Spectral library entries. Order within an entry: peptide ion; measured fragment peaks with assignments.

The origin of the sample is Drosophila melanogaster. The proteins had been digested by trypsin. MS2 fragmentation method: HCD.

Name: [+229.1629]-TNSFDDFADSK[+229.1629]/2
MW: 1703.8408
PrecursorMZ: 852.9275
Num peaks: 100
110.071 14
120.081 12 imm(F)
136.076 8
147.113 5
158.093 2
159.077 3 internal-AD-CO
167.082 2
169.098 3
171.114 2
173.150 11
175.119 12
175.157 2
176.160 10
185.093 3
186.153 5
187.072 3 internal-AD
187.145 4
188.160 9
198.088 3
199.108 3
202.083 3 internal-NS
211.145 3
213.088 3
215.139 2
217.082 3
226.083 2
227.857 6
229.167 3
230.170 100 intact tag
235.109 3 internal-SF
248.181 3
251.150 3
257.162 2
258.110 3
259.093 2
268.129 2
279.146 4
287.192 7
298.139 2
303.223 14 a1+
309.190 3
313.209 2
330.271 2
331.218 17 b1+
348.246 5
376.276 17 y1+
378.131 2 internal-FDD
417.267 7 a2+
445.262 17 b2+
455.192 2
463.280 4
463.309 69 y2+
501.290 3
504.299 11 a3+
514.283 2 b3-H2O+
532.294 15 b3+
560.328 2 y3-H2O+
578.337 16 y3+
584.293 2
649.375 7 y4+
651.368 10 a4+
679.365 7 b4+
750.437 2
772.411 3
776.382 3 b5-H2O+
794.390 31 b5+
796.442 24 y5+
811.420 2
816.429 2
837.436 4
843.930 7 p-H2O++
844.418 3 p-NH3++
891.410 4 b6-H2O+
892.394 3 b6-NH3+
909.340 3
909.417 57 b6+
911.470 16 y6+
1026.496 7 y7+
1028.495 5 a7+
1056.487 11 b7+
1065.531 3
1082.615 2
1127.522 9 b8+
1170.560 3
1173.561 7 y8+
1224.540 3 b9-H2O+
1242.551 25 b9+
1260.598 7 y9+
1347.593 4
1357.613 2 y10-NH3+
1374.639 4 y10+
1475.690 6
1498.678 2
1528.719 4
1529.708 6
1532.712 5
1546.728 16
1549.751 4
1550.733 14
1556.747 2
P(correct): 99%

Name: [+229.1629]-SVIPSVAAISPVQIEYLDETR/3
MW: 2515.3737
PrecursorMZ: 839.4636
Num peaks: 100
110.072 20
115.087 10
120.081 40
136.076 50 imm(Y)
141.103 18
157.098 9
157.134 10
158.093 9 y1-NH3+
159.077 8
159.092 10
167.082 14
169.097 21
169.134 23
173.129 15
175.119 45 y1+
183.113 9
185.092 15
197.129 23
198.088 15
199.072 10
201.087 12
201.124 21
213.087 8
214.155 9
215.140 13
216.098 12
228.135 17
230.171 51 intact tag
243.134 11
248.181 8
249.053 11
266.150 11 internal-PSV-H2O
276.167 25 y2+
282.182 10
284.161 12 internal-PSV
297.156 9
301.208 13
317.203 8 b1+
325.186 16 internal-PVQ
343.254 8
348.219 11
360.202 13
376.277 20
377.239 10
392.761 9
397.753 44
405.210 33 y3+
406.758 12
411.225 11
412.221 9 internal-SPVQ
416.272 36 b2+
429.223 9
438.228 21
442.278 24
473.766 9
475.345 9
487.764 9
488.262 14
490.324 11
501.361 11 a3+
515.302 10
529.356 100 b3+
578.353 8
596.362 15
606.312 31
614.373 14
633.323 9 y5+
653.388 13
667.398 19
672.380 12
695.431 54 b5-H2O+
713.442 66 b5+
719.394 18
742.432 14
747.410 22
796.385 20 y6+
796.444 16
801.422 12
812.510 36 b6+
832.501 10
871.494 9
883.549 33 b7+
893.463 10
914.506 11
925.419 20
925.498 14
954.585 38 b8+
960.595 9
965.478 11
985.544 9
992.529 18
1038.506 19 y8+
1082.598 72
1149.543 11 y9-NH3+
1166.573 16 y9+
1189.614 10
1190.611 10
1265.641 10 y10+
1362.693 59 y11+
1449.727 30 y12+
P(correct): 99%